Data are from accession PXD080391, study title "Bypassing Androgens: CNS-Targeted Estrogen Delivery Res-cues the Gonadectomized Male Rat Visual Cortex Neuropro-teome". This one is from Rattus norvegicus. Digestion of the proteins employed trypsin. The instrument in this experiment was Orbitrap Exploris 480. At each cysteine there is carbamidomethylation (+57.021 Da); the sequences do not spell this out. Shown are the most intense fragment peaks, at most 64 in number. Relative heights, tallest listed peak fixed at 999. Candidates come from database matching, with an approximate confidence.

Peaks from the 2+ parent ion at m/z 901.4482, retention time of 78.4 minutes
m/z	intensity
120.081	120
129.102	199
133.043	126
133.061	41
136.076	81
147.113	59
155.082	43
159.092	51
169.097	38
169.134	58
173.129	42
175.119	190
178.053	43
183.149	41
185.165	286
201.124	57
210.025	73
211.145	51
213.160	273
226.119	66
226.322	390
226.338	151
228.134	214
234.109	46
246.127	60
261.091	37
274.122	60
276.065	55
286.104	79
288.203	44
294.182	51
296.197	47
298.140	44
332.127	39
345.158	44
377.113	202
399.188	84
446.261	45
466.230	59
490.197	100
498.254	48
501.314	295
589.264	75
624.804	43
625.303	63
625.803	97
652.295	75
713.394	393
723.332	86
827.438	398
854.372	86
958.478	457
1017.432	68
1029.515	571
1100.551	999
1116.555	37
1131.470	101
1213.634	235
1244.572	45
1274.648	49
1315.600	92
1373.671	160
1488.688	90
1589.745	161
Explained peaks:
175.119: y1 +R
288.203: y2 +L
501.314: y4 +NV
713.394: y6 +PD
827.438: y7 +N
958.478: y8 +M
1029.515: y9 +A
1100.551: y10 +A
1213.634: y11 +I
1373.671: y12 +C
1488.688: y13 +D
1589.745: y14 +T
213.160: b2 +LV
589.264: b5 +TDC
296.197: b3-18
185.165: a2
173.129: VT-28 internal
201.124: VT internal
246.127: CI-28 internal
274.122: CI internal
276.065: DC internal
345.158: CIA internal
377.113: TDC internal
490.197: TDCI internal
133.043: immonium C(cam)
Candidate: LVTDCIAAMNPDNVLR
ID confidence: secure, 99%
Modified residues: only the fixed ones | Formula: C75H128N22O25S2 | Monoisotopic mass: 1800.8862 Da | Mass error: -2.4 ppm | Bonds covered: 12 of 15 | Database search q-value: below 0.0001 | Protein match: 3'(2'),5'-bisphosphate nucleotidase 1 (Bpnt1, Q9Z1N4) | Location: 202-217 | Species: Rattus norvegicus | Order not fixed by the main ion series: L1-V2, P11-D12, N13-V14
Probable co-eluting peptide: LNMEAINYMAADGDFK (2+, m/z 901.91): y1 147.113, b2 228.134, y2 294.182, y4 466.230, y6 652.295, y7 723.332, y8 854.372, y9 1017.432, y10 1131.470, y12 1315.600